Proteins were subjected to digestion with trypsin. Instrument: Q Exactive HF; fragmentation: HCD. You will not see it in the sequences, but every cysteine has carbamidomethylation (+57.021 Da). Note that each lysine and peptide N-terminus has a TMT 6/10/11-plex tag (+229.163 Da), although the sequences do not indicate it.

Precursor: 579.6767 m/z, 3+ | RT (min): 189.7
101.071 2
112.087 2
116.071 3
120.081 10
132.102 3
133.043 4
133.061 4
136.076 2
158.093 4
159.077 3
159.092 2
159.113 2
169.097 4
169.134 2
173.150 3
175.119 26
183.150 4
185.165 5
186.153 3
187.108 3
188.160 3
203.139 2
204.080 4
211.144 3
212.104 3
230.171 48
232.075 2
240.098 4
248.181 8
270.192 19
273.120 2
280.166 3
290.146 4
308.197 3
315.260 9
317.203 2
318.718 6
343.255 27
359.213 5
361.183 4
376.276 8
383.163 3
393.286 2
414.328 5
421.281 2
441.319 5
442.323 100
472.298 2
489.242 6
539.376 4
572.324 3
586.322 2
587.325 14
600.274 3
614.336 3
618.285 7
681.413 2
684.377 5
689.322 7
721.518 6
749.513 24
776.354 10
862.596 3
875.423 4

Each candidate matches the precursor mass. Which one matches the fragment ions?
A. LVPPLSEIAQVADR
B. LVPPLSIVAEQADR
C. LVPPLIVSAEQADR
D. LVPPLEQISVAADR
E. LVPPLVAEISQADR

Answer C: LVPPLIVSAEQADR. b and y ions matched in the spectrum: 7 for A, 10 for B, 13 for C, 7 for D and 8 for E.

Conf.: 99%
Peak annotations: 442.323 b2, 230.171 cleaved tag, 343.255 b1, 175.119 y1, 749.513 b5, 776.354 y7, 315.260 a1, 689.322 y6, 618.285 y5, 489.242 y4, 721.518 a5, 414.328 a2, 361.183 y3, 158.093 y1-17, 539.376 b3, 290.146 y2, 169.097 int. VS-18, 875.423 y8, 183.150 int. PL-28, 187.108 int. VS, 862.596 b6, 600.274 y5-18, 308.197 int. PPL, 159.077 int. SA, 211.144 int. PL, 421.281 int. PPLI, 159.113 int. VS-28, 273.120 y2-17, 101.071 Q immonium, 112.087 R-17 immonium